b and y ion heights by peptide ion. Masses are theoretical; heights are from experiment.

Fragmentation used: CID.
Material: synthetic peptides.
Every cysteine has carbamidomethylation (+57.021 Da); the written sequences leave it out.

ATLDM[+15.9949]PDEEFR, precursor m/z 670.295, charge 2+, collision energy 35
322.1874   10 y2 | 401.2031   7 b4 | 451.2299   7 y3 | 470.1975   9 y7^2 | 527.7109   6 y8^2 | 548.2385   27 b5 | 580.2725   6 y4 | 584.2530   61 y9^2 | 634.7768   10 y10^2 | 695.2995   2 y5 |
760.3182   4 b7 | 792.3522   100 y6 | 889.3608   2 b8 | 939.3876   26 y7 | 1018.4034   5 b9 | 1054.4146   26 y8 | 1165.4718   2 b10 | 1167.4987   6 y9

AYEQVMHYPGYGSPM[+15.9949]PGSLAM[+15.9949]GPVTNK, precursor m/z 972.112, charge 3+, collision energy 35
362.2034   10 y3 | 364.1503   1 b3 | 381.6944   1 y7^2 | 558.3246   9 y5 | 560.2501   3 b9^2 | 588.7607   2 b10^2 | 591.2773   4 b5 | 594.3081   77 y12^2 | 615.3461   37 y6 | 667.8258   2 y13^2 |
670.2924   4 b11^2 | 698.8032   6 b12^2 | 716.3522   96 y14^2 | 722.3178   3 b6 | 742.3192   10 b13^2 | 759.8682   12 y15^2 | 762.3815   29 y7 | 788.3789   20 y16^2 | 790.8456   5 b14^2 | 833.4186   45 y8 |
859.3767   10 b7 | 864.3633   45 b15^2 | 869.9106   5 y17^2 | 898.4213   3 y18^2 | 912.8896   4 b16^2 | 941.4004   11 b17^2 | 946.5026   39 y9 | 984.9164   3 b18^2 | 1022.4400   23 b8 | 1028.4794   5 y20^2 |
1033.5347   15 y10 | 1041.4584   18 b19^2 | 1076.9769   17 b20^2 | 1090.5562   9 y11 | 1097.0088   2 y21^2 | 1119.4928   4 b9 | 1150.4946   29 b21^2 | 1162.5291   9 y22^2 | 1176.5143   8 b10 | 1179.0054   6 b22^2 |
1187.6089   100 y12 | 1212.0632   1 y23^2 | 1227.5317   1 b23^2 | 1276.0925   4 y24^2 | 1277.0660   28 b24^2 | 1327.5898   14 b25^2 | 1334.6443   5 y13 | 1339.5776   32 b11 | 1340.6139   23 y25^2 | 1384.6113   3 b26^2 |
1396.5990   6 b12 | 1431.6970   12 y14 | 1483.6311   44 b13 | 1518.7291   2 y15 | 1575.7505   2 y16 | 1580.6838   1 b14 | 1727.7192   19 b15

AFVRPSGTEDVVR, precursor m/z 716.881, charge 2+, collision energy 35
219.1128   5 b2 | 274.1874   2 y2 | 318.1812   2 b3 | 373.2558   58 y3 | 388.2009   1 y7^2 | 474.2823   28 b4 | 480.2433   6 y9^2 | 488.2827   20 y4 | 530.7565   5 b10^2 | 558.2938   4 y10^2 |
571.3351   2 b5 | 580.2908   3 b11^2 | 607.8280   9 y11^2 | 617.3253   3 y5 | 629.8250   3 b12^2 | 658.3671   2 b6 | 681.3622   2 y12^2 | 775.3945   6 y7 | 816.4363   3 b8 | 862.4265   4 y8 |
945.4789   21 b9 | 959.4792   90 y9 | 1060.5059   100 b10 | 1159.5742   17 b11 | 1214.6488   1 y11 | 1258.6426   24 b12

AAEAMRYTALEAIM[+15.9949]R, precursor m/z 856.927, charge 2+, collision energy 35
272.1241   2 b3 | 322.1544   2 y2 | 343.1612   5 b4 | 435.2384   2 y3 | 474.2017   3 b5 | 483.2291   3 b9^2 | 506.2755   31 y4 | 539.7711   5 b10^2 | 542.2788   2 y9^2 | 604.2924   14 b11^2 |
620.3293   2 y10^2 | 630.3028   24 b6 | 635.3181   8 y5 | 639.8110   11 b12^2 | 685.8496   7 y11^2 | 696.3530   2 b13^2 | 721.3682   88 y12^2 | 748.4022   12 y6 | 769.8707   2 b14^2 | 785.8895   6 y13^2 |
793.3661   11 b7 | 819.4393   10 y7 | 821.4080   5 y14^2 | 894.4138   8 b8 | 920.4870   11 y8 | 965.4509   10 b9 | 1078.5350   20 b10 | 1083.5503   19 y9 | 1207.5776   100 b11 | 1278.6147   24 b12 |
1391.6987   22 b13 | 1538.7341   12 b14

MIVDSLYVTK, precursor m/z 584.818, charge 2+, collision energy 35
245.1318   24 b2 | 248.1605   2 y2 | 344.2002   6 b3 | 347.2289   3 y3 | 459.2272   4 b4 | 462.7555   2 y8^2 | 510.2922   9 y4 | 546.2592   2 b5 | 623.3763   3 y5 | 659.3433   3 b6 |
710.4083   7 y6 | 822.4066   3 b7 | 825.4352   26 y7 | 921.4750   3 b8 | 924.5037   100 y8 | 1022.5227   1 b9 | 1037.5878   6 y9

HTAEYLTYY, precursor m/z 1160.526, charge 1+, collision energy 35
439.1936   6 b4 | 602.2569   17 b5 | 715.3409   34 b6 | 816.3887   33 b7 | 979.4520   100 b8

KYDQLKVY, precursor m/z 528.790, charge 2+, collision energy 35
182.0812   9 y1 | 281.1496   21 y2 | 292.1656   4 b2 | 388.7187   5 b6^2 | 407.1925   15 b3 | 409.2445   8 y3 | 438.2529   100 b7^2 | 522.3286   1 y4 | 648.3351   22 b5 | 650.3872   8 y5 |
765.4141   11 y6 | 776.4301   55 b6 | 875.4985   9 b7 | 928.4775   20 y7

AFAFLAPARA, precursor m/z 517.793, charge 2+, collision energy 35
219.1128   17 b2 | 290.1499   12 b3 | 299.6872   3 y6^2 | 373.2214   2 y7^2 | 408.7400   4 y8^2 | 414.2459   73 y4 | 437.2183   22 b4 | 473.2689   56 b9^2 | 485.2831   100 y5 | 550.3024   63 b5 |
598.3671   37 y6 | 621.3395   66 b6 | 718.3923   2 b7 | 745.4355   18 y7 | 789.4294   1 b8 | 816.4727   12 y8

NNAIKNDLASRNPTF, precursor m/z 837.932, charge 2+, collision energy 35
300.1302   34 b3 | 364.1867   14 y3 | 413.2143   16 b4 | 442.2352   2 b8^2 | 453.2456   2 y8^2 | 478.2296   8 y4 | 510.7591   2 y9^2 | 521.2698   2 b10^2 | 541.3093   3 b5 | 567.7805   3 y10^2 |
599.3204   7 b11^2 | 631.8280   24 y11^2 | 634.3307   17 y5 | 655.3522   24 b6 | 656.3419   49 b12^2 | 688.3701   17 y12^2 | 704.8682   15 b13^2 | 721.3628   54 y6 | 723.8886   35 y13^2 | 755.3920   83 b14^2 |
770.3792   32 b7 | 780.9101   27 y14^2 | 792.3999   54 y7 | 883.4632   8 b8 | 905.4839   54 y8 | 954.5003   12 b9 | 1020.5109   32 y9 | 1041.5323   7 b10 | 1134.5538   100 y10 | 1197.6334   19 b11 |
1262.6488   70 y11 | 1311.6764   31 b12 | 1375.7328   17 y12

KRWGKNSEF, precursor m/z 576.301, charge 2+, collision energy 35
285.2033   7 b2 | 312.6530   1 y5^2 | 328.7032   2 b5^2 | 382.1609   2 y3 | 385.7246   4 b6^2 | 429.2407   9 b7^2 | 471.2827   5 b3 | 493.7620   100 b8^2 | 496.2038   5 y4 | 512.2540   13 y8^2 |
528.3041   7 b4 | 624.2988   3 y5 | 656.3991   18 b5 | 681.3203   2 y6 | 770.4420   7 b6 | 857.4741   4 b7 | 867.3995   7 y7 | 1023.5007   2 y8

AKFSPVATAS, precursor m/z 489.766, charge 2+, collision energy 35
177.0870   22 y2 | 200.1394   27 b2 | 278.1347   24 y3 | 347.2078   10 b3 | 349.1718   39 y4 | 351.2027   4 b7^2 | 401.7265   22 b8^2 | 434.2398   86 b4 | 437.2451   100 b9^2 | 448.2402   6 y5 |
454.2478   12 y9^2 | 531.2925   4 b5 | 545.2930   84 y6 | 630.3610   61 b6 | 632.3250   14 y7 | 701.3981   63 b7 | 779.3934   41 y8 | 802.4457   71 b8 | 873.4828   51 b9

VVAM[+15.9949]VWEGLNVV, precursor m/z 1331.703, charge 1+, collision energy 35
630.3457   2 y6 | 702.3643   3 b6 | 816.4250   5 y7 | 831.4069   11 b7 | 888.4284   3 b8 | 1001.5125   20 b9 | 1062.5288   2 y9 | 1115.5554   18 b10 | 1133.5659   2 y10 | 1214.6238   100 b11 |
1232.6344   1 y11

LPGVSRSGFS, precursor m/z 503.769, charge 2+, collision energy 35
211.1441   3 b2 | 367.2340   3 b4 | 447.2274   100 y9^2 | 451.2481   7 b9^2 | 553.2729   1 y5 | 610.3671   1 b6 | 640.3049   16 y6 | 739.3734   3 y7 | 796.3948   19 y8 | 893.4476   5 y9